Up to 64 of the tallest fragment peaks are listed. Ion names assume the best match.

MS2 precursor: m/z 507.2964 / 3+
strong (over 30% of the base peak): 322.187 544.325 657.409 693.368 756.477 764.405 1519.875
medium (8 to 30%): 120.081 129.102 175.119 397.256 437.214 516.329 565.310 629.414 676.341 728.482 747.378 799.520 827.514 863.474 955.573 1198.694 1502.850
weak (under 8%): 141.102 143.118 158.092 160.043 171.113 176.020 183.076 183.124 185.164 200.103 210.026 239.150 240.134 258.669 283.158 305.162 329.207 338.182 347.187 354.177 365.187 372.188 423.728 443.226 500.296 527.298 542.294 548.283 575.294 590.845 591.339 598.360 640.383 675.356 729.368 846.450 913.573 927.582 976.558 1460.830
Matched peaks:
  175.119 y1+ +R
  322.187 y2+ +F
  437.214 y3+ +D
  565.310 y4+ +K
  283.158 y4++
  693.368 y5+ +Q
  347.187 y5++
  764.405 y6+ +A
  863.474 y7+ +V
  976.558 y8+ +L
  183.124 b1+ +[+26.0157]-R
  397.256 b3+ +LT
  544.325 b4+ +F
  657.409 b5+ +L
  329.207 b5++
  756.477 b6+ +V
  827.514 b7+ +A
  955.573 b8+ +Q
  1198.694 b10+ +KD
  158.092 y1-NH3+
  305.162 y2-NH3+
  548.283 y4-NH3+
  675.356 y5-H2O+
  676.341 y5-NH3+
  338.182 y5-H2O++
  747.378 y6-NH3+
  846.450 y7-NH3+
  423.728 y7-NH3++
  527.298 b4-NH3+
  640.383 b5-NH3+
  590.845 b10-H2O++
  591.339 b10-NH3++
  516.329 a4+
  629.414 a5+
  728.482 a6+
  799.520 a7+
  927.582 a8+
  1519.875 precursor+
  143.118 int(VA-CO)
  171.113 int(VA)
  200.103 int(AQ)
  372.188 int(QKD)
  443.226 int(AQKD)
  120.081 F immonium
Top hit: [+26.0157]-RLTFLVAQKDFR
Confidence: very likely
Next best: -
Modified residues: an acetaldehyde adduct on the N-terminus | Species: Homo sapiens | Order not shown by the fragments: L2-T3

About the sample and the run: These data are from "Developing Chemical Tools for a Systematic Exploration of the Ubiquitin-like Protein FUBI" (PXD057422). The sample comes from Homo sapiens. Sample details: strain: HEK293T; material: cell lysate pulldown; extract: neutravidin affinity pulldown. The proteins were cleaved with trypsin. MS/MS acquired on Orbitrap Exploris 480. Charge deconvolution was applied to those fragments whose charge was readable.